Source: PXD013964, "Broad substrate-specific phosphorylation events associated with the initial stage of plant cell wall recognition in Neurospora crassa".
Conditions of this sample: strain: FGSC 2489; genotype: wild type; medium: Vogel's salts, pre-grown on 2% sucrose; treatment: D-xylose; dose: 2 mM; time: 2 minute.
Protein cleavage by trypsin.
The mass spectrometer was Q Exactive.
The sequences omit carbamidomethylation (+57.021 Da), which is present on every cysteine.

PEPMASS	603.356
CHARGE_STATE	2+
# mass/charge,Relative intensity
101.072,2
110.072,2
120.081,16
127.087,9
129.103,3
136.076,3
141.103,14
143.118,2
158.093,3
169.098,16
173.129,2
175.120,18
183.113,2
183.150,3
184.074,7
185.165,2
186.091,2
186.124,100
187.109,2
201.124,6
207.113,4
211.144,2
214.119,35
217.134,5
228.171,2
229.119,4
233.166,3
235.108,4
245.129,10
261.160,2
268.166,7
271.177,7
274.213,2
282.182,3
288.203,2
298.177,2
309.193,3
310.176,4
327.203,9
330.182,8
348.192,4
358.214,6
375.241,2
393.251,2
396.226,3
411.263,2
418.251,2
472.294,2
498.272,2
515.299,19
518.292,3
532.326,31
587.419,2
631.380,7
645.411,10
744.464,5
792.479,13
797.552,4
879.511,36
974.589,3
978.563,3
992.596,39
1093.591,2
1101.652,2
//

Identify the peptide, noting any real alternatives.
1. NVLSFIPFLR | very high

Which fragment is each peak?
175.120 (y_1+), 288.203 (y_2+), 532.326 (y_4+), 645.411 (y_5+), 792.479 (y_6+), 879.511 (y_7+), 992.596 (y_8+), 214.119 (b_2+), 327.203 (b_3+), 158.093 (y_1-NH3+), 271.177 (y_2-NH3+), 515.299 (y_4-NH3+), 974.589 (y_8-H2O+), 309.193 (b_3-H2O+), 310.176 (b_3-NH3+), 396.226 (b_4-H2O+), 186.124 (a_2+), 173.129 (int(LS-CO)), 183.113 (int(LS-H2O)), 183.150 (int(IP-CO)), 201.124 (int(LS)), 207.113 (int(SF-CO)), 211.144 (int(IP)), 217.134 (int(PF-CO)), 233.166 (int(FI-CO)), 235.108 (int(SF)), 245.129 (int(PF)), 261.160 (int(FI)), 330.182 (int(LSF-H2O)), 348.192 (int(LSF)), 358.214 (int(FIP)), 120.081 (immonium F)

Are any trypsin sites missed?
None present.

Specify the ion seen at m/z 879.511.
That peak, m/z 879.511, is y_7+: the last 7 residues (SFIPFLR), charge 1+.